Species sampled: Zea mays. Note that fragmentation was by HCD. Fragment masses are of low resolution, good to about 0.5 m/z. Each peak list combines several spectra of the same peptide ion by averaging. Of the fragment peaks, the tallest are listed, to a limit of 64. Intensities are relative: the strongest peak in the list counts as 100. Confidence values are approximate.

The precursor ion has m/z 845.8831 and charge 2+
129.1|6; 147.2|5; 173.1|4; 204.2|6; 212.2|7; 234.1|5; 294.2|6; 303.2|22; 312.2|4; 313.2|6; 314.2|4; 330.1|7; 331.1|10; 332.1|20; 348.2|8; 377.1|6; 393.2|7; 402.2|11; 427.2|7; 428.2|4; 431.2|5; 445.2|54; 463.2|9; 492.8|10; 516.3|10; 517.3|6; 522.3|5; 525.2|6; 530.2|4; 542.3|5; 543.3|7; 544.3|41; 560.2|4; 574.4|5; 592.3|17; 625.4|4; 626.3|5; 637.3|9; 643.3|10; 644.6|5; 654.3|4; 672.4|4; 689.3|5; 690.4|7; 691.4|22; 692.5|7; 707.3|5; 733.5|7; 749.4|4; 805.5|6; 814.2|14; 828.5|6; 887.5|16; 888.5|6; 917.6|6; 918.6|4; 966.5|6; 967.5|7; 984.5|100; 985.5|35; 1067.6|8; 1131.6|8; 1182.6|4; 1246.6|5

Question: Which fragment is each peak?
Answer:
| m/z | ion |
|---|---|
| 129.1 | y1-18 |
| 147.2 | y1 |
| 212.2 | b3-18 |
| 234.1 | y2 |
| 303.2 | a4 |
| 313.2 | b4-18 |
| 330.1 | y3-18 |
| 331.1 | b4 |
| 348.2 | y3 |
| 427.2 | b5-18 |
| 445.2 | b5 |
| 463.2 | y4 |
| 492.8 | y9^2+ |
| 542.3 | b6-18 |
| 543.3 | b6-17 |
| 560.2 | b6 |
| 592.3 | y5 |
| 689.3 | b7-18 |
| 691.4 | y6 |
| 692.5 | y6 iso1 |
| 707.3 | b7 |
| 887.5 | y8 |
| 888.5 | y8 iso1 |
| 966.5 | y9-18 |
| 967.5 | y9-17 |
| 984.5 | y9 |
| 985.5 | y9 iso1 |
| 1131.6 | y10 |
| 1246.6 | y11 |

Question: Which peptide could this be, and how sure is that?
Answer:
1. ASATNDM[Oxidation]PPVVEDNSK, probability 0.99

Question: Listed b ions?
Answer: b4, b5, b6 and b7.